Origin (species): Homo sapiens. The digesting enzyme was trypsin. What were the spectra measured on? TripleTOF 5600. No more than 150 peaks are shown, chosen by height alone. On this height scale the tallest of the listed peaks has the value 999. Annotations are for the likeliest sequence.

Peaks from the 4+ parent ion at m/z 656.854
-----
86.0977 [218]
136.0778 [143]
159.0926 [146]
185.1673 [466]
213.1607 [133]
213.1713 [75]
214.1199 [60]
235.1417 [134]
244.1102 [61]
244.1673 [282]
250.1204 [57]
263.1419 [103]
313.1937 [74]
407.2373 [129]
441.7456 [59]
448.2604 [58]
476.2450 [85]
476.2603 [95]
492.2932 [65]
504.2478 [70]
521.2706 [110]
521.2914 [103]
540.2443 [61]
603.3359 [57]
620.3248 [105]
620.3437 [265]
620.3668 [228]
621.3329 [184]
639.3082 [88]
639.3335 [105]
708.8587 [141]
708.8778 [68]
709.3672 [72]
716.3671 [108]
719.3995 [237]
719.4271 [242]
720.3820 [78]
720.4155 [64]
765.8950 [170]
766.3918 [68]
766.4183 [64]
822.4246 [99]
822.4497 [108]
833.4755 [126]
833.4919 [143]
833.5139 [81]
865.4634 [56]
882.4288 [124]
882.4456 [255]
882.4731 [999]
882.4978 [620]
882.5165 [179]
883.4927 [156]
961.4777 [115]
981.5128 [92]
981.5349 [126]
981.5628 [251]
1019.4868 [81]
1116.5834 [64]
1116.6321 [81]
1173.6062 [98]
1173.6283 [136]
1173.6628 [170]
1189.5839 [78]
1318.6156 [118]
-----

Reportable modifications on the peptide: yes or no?
None.

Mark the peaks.
244.1673 y2; 407.2373 y3; 521.2706 y4; 620.3437 y5; 719.3995 y6; 882.4731 y7; 441.7456 y7++; 981.5349 y8; 213.1607 b2; 833.4919 b8; 1116.5834 b11; 1173.6283 b12; 708.8587 b14++; 765.8950 b15++; 822.4246 b16++; 504.2478 y4-NH3; 865.4634 y7-NH3; 185.1673 a2; 214.1199 internal VN; 244.1102 internal GW; 263.1419 internal VY; 86.0977 immonium L/I; 136.0778 immonium Y; 159.0926 immonium W; 766.3918 b15++ 13C

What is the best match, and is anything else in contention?
LVEGILHAPDAGWGNLVYVVNYPK
Assignment confidence: 99%

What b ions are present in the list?
b2, b8, b11, b12, b14, b15 and b16.